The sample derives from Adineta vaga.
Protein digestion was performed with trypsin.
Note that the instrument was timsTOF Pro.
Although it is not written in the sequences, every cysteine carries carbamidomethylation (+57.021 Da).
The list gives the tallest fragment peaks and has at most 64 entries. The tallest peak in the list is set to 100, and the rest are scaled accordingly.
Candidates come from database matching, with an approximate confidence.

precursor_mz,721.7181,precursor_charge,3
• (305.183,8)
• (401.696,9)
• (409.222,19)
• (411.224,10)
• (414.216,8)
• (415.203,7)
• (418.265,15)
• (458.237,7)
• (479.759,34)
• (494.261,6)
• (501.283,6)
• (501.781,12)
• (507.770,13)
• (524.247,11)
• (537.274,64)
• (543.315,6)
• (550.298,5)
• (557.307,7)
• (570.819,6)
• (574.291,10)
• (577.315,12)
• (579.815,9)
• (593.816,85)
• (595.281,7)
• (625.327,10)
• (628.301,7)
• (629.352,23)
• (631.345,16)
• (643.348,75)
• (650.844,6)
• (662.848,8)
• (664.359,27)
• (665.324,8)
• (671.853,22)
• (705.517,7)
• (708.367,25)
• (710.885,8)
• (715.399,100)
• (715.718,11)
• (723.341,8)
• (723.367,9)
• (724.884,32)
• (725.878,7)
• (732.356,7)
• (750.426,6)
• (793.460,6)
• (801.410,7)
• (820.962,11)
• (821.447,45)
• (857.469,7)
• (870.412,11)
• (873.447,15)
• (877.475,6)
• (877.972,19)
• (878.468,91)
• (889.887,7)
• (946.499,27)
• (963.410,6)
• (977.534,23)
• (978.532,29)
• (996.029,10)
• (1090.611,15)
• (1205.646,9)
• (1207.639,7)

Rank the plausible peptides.
TAVHDAILHDLVYPAEITGK [0.99]

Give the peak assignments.
y3 (305.183) | y4 (418.265) | y7 (715.399) | y8 (878.468) | y9 (977.534) | y10 (1090.611) | y11 (1205.646) | y12^2 (671.853) | y16^2 (877.972) | y17^2 (946.499) | y18^2 (996.029) | y18^3 (664.359) | b4 (409.222) | b5 (524.247) | b6 (595.281) | b7 (708.367) | b8 (821.447) | b8^2 (411.224) | b9^2 (479.759) | b10^2 (537.274) | b11^2 (593.816) | b12^2 (643.348) | b13^2 (724.884) | b16^2 (873.447) | y12-H2O^2 (662.848) | a8 (793.460) | prec-H2O^3 (715.718)